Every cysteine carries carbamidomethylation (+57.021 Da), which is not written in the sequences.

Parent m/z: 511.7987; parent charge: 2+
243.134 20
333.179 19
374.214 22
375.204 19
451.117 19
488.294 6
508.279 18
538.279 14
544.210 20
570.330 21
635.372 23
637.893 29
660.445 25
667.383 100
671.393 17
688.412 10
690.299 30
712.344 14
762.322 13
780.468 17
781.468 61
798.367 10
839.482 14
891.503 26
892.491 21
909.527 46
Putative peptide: LEIPYIFK 0.90
Mods: none
Formula: C52H79N9O12
Calculated monoisotopic mass: 1021.5848 Da
Matched intensity: 32%
Cleavages seen: 3 of 7
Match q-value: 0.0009
Protein match: Surface antigen (SAMN05444388_103392, A0A1M5L9S1)
Residues: 37-44
Taxon: Flavobacterium johnsoniae
Precursor neutral mass: 1021.583 Da
Peak annotations: 570.330 y4, 667.383 y5, 780.468 y6, 243.134 b2, 891.503 y7-H2O, 892.491 y7-NH3

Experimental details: Source species: Flavobacterium johnsoniae. Sample details: medium: CYE medium. Digestion: trypsin. Instrument used: timsTOF Pro.